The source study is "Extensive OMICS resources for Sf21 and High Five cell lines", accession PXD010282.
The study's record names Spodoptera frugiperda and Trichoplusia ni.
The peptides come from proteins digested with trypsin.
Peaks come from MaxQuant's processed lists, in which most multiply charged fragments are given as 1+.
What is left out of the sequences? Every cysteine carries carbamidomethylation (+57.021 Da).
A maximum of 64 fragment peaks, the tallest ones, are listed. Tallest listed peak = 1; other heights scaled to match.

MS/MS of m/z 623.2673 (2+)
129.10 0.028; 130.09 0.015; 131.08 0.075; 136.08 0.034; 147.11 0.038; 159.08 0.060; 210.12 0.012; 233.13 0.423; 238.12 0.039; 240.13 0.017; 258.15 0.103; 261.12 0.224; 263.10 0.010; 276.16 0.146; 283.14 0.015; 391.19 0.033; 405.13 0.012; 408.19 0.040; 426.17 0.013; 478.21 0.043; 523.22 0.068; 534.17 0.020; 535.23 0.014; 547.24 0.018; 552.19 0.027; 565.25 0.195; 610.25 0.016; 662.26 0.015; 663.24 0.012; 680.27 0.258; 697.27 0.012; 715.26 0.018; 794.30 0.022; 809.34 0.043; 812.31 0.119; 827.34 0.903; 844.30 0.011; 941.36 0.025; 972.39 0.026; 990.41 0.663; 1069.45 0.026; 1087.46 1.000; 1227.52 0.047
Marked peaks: 147.11: y1 +K, 276.16: y2 +E, 391.19: y3 +D, 478.21: y4 +S, 565.25: y5 +S, 680.27: y6 +D, 827.34: y7 +F, 990.41: y8 +Y, 1087.46: y9 +P, 159.08: b2 +GT, 129.10: y1-H2O, 130.09: y1-NH3, 258.15: y2-H2O, 547.24: y5-H2O, 662.26: y6-H2O, 663.24: y6-NH3, 809.34: y7-H2O, 972.39: y8-H2O, 1069.45: y9-H2O, 535.23: y9-H2O++, 238.12: b3-H2O, 131.08: a2, 233.13: int. PY-CO, 261.12: int. PY, 263.10: int. FD, 405.13: int. DSSD, 408.19: int. PYF, 426.17: int. YFD, 523.22: int. PYFD, 610.25: int. PYFDS, 136.08: Imm-Y
Candidate: GTPYFDSSDEK, probability 99%
Modified residues: none | Mass error: +0.3 ppm | Bond coverage: 9 of 10 | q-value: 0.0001 | Observed mass: 1244.520 Da